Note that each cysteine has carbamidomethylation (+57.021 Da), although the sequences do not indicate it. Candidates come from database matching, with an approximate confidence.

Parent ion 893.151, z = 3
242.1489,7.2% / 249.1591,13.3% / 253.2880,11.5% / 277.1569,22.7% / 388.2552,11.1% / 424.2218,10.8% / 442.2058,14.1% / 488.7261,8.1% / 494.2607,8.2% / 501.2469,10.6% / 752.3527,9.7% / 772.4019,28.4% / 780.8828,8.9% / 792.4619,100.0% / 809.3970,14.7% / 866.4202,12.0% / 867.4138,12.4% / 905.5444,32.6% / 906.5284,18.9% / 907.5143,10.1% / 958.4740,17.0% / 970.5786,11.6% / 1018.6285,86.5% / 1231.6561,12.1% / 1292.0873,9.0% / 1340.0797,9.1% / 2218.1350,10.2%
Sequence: YIFAQWGPPLESNGVLLGYAIAAVK
Chance of being right: 0.90
Runners-up: n/a
Mods: none
Intensity explained: 60%
Cleavages seen: 8 of 24
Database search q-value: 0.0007
Protein match: Neuroglian (NEMVEDRAFT_v1g240518, A7RT95)
Residues: 1028-1052
Observed mass: 2676.431 Da
Residues the ladder does not order: Y1-I2, A4-W6, P8-V15, G18-I21, A22-K25
Ions assigned: y4 388.2552, y8 792.4619, y9 905.5444, y10 1018.6285, b2 277.1569, b3 424.2218, b6 809.3970, b7 866.4202, a2 249.1591, internal AAV 242.1489

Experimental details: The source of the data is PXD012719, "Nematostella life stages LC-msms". Origin (species): Nematostella vectensis. Proteolytic enzyme: trypsin. The instrument was Q Exactive. Fragments with a clear isotope pattern were recalculated as singly charged ions.